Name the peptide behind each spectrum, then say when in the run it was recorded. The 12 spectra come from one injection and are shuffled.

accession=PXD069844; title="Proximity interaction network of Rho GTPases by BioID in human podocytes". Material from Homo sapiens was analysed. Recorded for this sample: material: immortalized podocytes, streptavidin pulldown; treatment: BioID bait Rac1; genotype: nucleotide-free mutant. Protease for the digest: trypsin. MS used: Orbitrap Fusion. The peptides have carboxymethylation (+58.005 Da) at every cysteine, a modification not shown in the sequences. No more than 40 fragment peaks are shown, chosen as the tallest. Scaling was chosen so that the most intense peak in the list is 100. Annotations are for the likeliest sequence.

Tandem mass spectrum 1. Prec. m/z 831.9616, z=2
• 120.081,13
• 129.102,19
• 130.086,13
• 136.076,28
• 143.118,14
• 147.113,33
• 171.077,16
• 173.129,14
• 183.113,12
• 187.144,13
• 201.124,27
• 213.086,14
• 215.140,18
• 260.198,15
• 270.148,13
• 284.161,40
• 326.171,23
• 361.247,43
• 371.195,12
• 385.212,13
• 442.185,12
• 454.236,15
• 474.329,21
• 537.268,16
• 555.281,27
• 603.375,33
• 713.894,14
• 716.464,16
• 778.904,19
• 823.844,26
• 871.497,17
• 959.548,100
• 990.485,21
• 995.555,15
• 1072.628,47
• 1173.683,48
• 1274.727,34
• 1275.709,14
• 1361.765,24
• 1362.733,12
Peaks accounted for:
147.11  y1 +K
260.20  y2 +I
361.25  y3 +T
474.33  y4 +I
603.38  y5 +E
716.46  y6 +I
959.55  y8 +EN
1072.63  y9 +I
1173.68  y10 +T
1274.73  y11 +T
1361.77  y12 +S
201.12  b2 +LS
129.10  y1-H2O
130.09  y1-NH3
183.11  b2-H2O
284.16  b3-H2O
371.20  b4-H2O
173.13  a2
187.14  int(TI-CO)
215.14  int(TI)
Best candidate: LSTSTTIENIEITIK
Confidence: confident
Recorded at 110.0 min

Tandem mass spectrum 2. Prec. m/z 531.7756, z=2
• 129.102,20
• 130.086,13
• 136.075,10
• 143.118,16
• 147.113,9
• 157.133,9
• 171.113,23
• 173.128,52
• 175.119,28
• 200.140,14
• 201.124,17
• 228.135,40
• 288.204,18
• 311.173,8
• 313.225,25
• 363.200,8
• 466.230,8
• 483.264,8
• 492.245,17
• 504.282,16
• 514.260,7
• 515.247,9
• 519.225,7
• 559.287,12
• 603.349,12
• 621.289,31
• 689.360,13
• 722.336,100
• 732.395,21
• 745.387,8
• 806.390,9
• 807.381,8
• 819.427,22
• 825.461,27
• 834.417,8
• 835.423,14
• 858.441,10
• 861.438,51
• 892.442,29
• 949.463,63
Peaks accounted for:
175.12  y1 +R
363.20  y3 +ST
492.25  y4 +E
621.29  y5 +E
722.34  y6 +T
835.42  y7 +L
892.44  y8 +G
949.46  y9 +G
171.11  b2 +LG
228.14  b3 +G
466.23  y9-H2O 2+
143.12  a2
200.14  a3
Best candidate: LGGLTEESTR
Confidence: confident
Probably mixed in: TVEEVTVER/2 at m/z 531.28, with b2 201.12, y4 504.28, y5 603.35, y6 732.40, y7 861.44
Recorded at 49.5 min

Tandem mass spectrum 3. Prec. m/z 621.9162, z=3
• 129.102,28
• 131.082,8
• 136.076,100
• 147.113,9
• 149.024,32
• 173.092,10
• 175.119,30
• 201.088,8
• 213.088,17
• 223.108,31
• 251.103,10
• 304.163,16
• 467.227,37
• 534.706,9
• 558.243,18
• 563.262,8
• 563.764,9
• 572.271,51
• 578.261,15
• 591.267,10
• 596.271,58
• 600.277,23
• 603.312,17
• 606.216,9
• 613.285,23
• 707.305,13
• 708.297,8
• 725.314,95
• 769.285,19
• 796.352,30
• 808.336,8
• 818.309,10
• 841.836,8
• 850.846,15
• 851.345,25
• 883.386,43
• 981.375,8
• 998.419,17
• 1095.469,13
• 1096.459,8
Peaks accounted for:
175.12  y1 +R
304.16  y2 +E
467.23  y3 +Y
596.27  y4 +E
725.31  y5 +E
796.35  y6 +A
883.39  y7 +S
998.42  y8 +D
1095.47  y9 +P
850.85  y14 2+
251.10  b2 +YS
769.29  b6
981.38  b8 +PD
534.71  b9 2+ +S
578.26  y4-H2O
707.31  y5-H2O
708.30  y5-NH3
841.84  y14-H2O 2+
223.11  a2
173.09  int(AE-CO)
201.09  int(AE)
213.09  int(PD)
136.08  Imm-Y
851.35  y14 2+ isotope
Best candidate: YSNKDCPDSAEEYER
Confidence: confident
Recorded at 49.1 min

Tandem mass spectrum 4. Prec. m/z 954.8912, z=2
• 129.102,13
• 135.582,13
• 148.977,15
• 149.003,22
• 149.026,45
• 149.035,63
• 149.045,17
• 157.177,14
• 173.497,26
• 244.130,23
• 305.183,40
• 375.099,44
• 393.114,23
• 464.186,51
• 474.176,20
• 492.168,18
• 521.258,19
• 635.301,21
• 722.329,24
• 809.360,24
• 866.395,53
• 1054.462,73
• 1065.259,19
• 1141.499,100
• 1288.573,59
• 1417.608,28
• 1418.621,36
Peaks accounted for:
305.18  y3 +TGK
521.26  y5 +TD
635.30  y6 +N
722.33  y7 +S
809.36  y8 +S
866.40  y9 +G
1054.46  y11 +TS
1141.50  y12 +S
1288.57  y13 +F
1417.61  y14 +E
393.11  b4
492.17  b5 +V
129.10  y1-H2O
375.10  b4-H2O
244.13  int(SGV)
1418.62  y14 isotope
Best candidate: SCSGVEFSTSGSSNTDTGK
Confidence: confident
Recorded at 63.4 min

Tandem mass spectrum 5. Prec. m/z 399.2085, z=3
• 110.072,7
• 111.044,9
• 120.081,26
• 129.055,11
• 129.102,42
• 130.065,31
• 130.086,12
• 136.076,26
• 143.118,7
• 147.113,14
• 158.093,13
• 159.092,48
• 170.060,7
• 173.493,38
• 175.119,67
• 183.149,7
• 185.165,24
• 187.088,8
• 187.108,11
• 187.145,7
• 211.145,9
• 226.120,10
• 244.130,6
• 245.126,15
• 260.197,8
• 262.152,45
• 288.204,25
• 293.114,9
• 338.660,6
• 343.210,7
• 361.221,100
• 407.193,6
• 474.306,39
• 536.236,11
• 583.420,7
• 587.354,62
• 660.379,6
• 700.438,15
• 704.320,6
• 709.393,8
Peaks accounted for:
175.12  y1 +R
262.15  y2 +S
361.22  y3 +V
474.31  y4 +L
660.38  y5 +W
244.13  b2 +DK
407.19  b3 +Y
536.24  b4 +E
158.09  y1-NH3
245.13  y2-NH3
343.21  y3-H2O
226.12  b2-H2O
187.11  int(VS)
293.11  int(YE)
136.08  Imm-Y
159.09  Imm-W
Best candidate: DKYEWLVSR
Confidence: confident
Recorded at 80.8 min

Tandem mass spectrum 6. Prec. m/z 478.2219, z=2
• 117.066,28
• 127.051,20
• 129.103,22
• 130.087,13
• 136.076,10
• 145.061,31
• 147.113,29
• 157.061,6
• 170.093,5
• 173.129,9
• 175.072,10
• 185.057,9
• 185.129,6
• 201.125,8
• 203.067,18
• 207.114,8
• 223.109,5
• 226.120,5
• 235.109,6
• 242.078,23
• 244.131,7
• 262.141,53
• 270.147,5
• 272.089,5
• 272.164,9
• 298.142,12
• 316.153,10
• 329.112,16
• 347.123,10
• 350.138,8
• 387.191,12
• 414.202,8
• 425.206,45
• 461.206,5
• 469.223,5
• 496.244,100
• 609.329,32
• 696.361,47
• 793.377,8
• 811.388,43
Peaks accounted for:
147.11  y1 +K
262.14  y2 +D
425.21  y3 +Y
496.24  y4 +A
609.33  y5 +I
696.36  y6 +S
811.39  y7 +D
145.06  b2 +GS
347.12  b4 +DS
129.10  y1-H2O
130.09  y1-NH3
244.13  y2-H2O
793.38  y7-H2O
127.05  b2-H2O
242.08  b3-H2O
329.11  b4-H2O
117.07  a2
469.22  prec-H2O 2+
173.13  int(SI-CO)
175.07  int(SD-CO)
185.06  int(SD-H2O)
185.13  int(IA)
201.13  int(SI)
203.07  int(SD)
207.11  int(AY-CO)
235.11  int(AY)
272.16  int(SIA)
298.14  int(DSI-H2O)
316.15  int(DSI)
350.14  int(AYD)
387.19  int(DSIA)
136.08  Imm-Y
Best candidate: GSDSIAYDK
Confidence: confident
Recorded at 39.1 min

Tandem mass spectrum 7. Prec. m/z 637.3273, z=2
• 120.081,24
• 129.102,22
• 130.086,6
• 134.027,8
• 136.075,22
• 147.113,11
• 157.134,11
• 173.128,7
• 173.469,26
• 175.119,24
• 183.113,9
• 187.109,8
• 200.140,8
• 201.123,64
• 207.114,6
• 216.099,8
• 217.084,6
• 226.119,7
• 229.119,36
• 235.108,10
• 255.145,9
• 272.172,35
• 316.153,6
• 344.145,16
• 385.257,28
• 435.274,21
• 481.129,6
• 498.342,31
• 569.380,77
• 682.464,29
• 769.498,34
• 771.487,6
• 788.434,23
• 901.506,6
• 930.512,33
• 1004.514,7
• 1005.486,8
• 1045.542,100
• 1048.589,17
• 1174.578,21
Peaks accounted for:
175.12  y1 +R
272.17  y2 +P
385.26  y3 +L
498.34  y4 +L
569.38  y5 +A
682.46  y6 +I
769.50  y7 +S
930.51  y8 +C
1045.54  y9 +D
1174.58  y10 +E
229.12  b2 +VE
344.15  b3 +D
255.15  y2-NH3
201.12  a2
316.15  a3
Best candidate: VEDCSIALLPR
Confidence: confident
Recorded at 100.2 min

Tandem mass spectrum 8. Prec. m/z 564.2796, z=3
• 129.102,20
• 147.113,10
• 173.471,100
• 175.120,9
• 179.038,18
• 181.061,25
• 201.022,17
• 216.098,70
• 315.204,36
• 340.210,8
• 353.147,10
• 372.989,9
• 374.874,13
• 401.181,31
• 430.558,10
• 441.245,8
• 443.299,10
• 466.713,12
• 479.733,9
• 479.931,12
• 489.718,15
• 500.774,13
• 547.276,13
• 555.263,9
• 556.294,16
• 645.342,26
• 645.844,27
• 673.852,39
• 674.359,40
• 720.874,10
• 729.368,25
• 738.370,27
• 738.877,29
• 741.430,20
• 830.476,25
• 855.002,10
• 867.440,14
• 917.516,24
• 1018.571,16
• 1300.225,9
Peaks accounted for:
147.11  y1 +K
315.20  y3 +PA
443.30  y4 +K
830.48  y8
917.52  y9 +S
1018.57  y10 +T
645.34  y13 2+ +PSS
673.85  y14 2+ +G
738.37  y15 2+ +E
216.10  b2 +SQ
129.10  y1-H2O
500.77  y10-H2O 2+
729.37  y15-H2O 2+
645.84  y13 2+ isotope
674.36  y14 2+ isotope
738.88  y15 2+ isotope
Best candidate: SQEGPSSTSGTTQKPAK
Confidence: confident
Recorded at 21.8 min

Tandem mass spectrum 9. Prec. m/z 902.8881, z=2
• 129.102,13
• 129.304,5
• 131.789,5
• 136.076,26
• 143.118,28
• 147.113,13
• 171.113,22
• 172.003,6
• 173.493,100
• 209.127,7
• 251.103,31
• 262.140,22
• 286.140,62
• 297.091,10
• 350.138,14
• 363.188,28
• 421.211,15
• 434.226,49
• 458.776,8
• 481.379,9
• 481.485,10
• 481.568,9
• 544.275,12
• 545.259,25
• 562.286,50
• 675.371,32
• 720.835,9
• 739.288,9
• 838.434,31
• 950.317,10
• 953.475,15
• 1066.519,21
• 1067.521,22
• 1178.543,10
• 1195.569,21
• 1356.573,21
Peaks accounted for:
147.11  y1 +K
262.14  y2 +D
363.19  y3 +T
434.23  y4 +A
562.29  y5 +Q
675.37  y6 +I
838.43  y7 +Y
1066.52  y9 +NN
1195.57  y10 +E
1356.57  y11 +C
171.11  b2 +VA
286.14  b3 +D
129.10  y1-H2O
544.28  y5-H2O
545.26  y5-NH3
1178.54  y10-NH3
950.32  b8-NH3
143.12  a2
350.14  int(ADY)
136.08  Imm-Y
1067.52  y9 isotope
Best candidate: VADYCENNYIQATDK
Confidence: confident
Recorded at 79.5 min

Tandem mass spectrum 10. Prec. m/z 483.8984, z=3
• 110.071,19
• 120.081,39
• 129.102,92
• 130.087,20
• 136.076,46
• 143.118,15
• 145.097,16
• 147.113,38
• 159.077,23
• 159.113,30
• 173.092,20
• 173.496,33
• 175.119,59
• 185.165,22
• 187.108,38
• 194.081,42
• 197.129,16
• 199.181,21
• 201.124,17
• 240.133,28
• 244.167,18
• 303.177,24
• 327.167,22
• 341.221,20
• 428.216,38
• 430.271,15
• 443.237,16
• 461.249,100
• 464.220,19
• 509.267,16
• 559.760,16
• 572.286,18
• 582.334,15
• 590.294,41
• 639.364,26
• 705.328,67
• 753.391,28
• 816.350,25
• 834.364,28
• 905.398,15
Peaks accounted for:
175.12  y1 +R
303.18  y2 +Q
461.25  y4 +GT
590.29  y5 +E
705.33  y6 +D
834.36  y7 +E
905.40  y8 +A
159.08  b2 +AS
443.24  y4-H2O
572.29  y5-H2O
816.35  y7-H2O
240.13  b3-H2O
327.17  b4-H2O
Best candidate: ASVSVTAEDEGTQR
Confidence: confident
Recorded at 47.7 min

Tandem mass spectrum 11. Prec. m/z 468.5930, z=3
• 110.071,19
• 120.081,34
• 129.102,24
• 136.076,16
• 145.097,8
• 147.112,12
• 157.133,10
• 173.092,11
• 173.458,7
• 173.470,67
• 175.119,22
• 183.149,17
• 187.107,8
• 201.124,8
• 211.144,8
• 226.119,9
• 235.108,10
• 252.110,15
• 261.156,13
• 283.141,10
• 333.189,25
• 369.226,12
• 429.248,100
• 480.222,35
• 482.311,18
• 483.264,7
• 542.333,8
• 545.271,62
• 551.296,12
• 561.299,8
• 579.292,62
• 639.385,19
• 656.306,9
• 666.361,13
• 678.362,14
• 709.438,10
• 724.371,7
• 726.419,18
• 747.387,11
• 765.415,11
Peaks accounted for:
147.11  y1 +K
261.16  y2 +N
429.25  y4 +PA
542.33  y5 +I
639.39  y6 +P
726.42  y7 +S
252.11  b2 +HN
480.22  b4 +LD
579.29  b5 +V
678.36  b6 +V
129.10  y1-H2O
747.39  b7-H2O
551.30  a5
183.15  int(PI-CO)
187.11  int(VS)
211.14  int(PI)
283.14  int(PAN)
110.07  Imm-H
Best candidate: HNLDVVSPIPANK
Confidence: confident
Recorded at 65.8 min

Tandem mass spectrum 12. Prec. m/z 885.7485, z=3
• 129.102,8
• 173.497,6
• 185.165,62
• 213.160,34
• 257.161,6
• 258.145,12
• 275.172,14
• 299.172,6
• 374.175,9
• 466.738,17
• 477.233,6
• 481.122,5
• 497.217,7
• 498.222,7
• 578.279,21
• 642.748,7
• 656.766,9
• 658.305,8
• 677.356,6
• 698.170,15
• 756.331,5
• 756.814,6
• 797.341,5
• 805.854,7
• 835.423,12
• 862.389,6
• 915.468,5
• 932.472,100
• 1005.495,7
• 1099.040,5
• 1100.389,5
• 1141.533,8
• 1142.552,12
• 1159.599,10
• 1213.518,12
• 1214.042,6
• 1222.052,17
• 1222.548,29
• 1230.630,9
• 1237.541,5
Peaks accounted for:
275.17  y2 +QK
477.23  y4 +SD
578.28  y5 +T
677.36  y6 +V
835.42  y8 +SA
932.47  y9 +P
466.74  y9 2+
1159.60  y11 +NL
1230.63  y12 +A
1141.53  y22 2+
1222.05  y23 2+ +C
213.16  b2 +LV
374.18  b3 +C
656.77  b12 2+
805.85  b15 2+ +IAN
862.39  b16 2+ +L
129.10  y1-H2O
257.16  y2-H2O
258.15  y2-NH3
1213.52  y23-NH3 2+
797.34  b15-NH3 2+
185.17  a2
299.17  int(GQI)
1222.55  y23 2+ isotope
Best candidate: LVCSGENDNHGQIANLPSAVTSDQK
Confidence: confident
Recorded at 81.7 min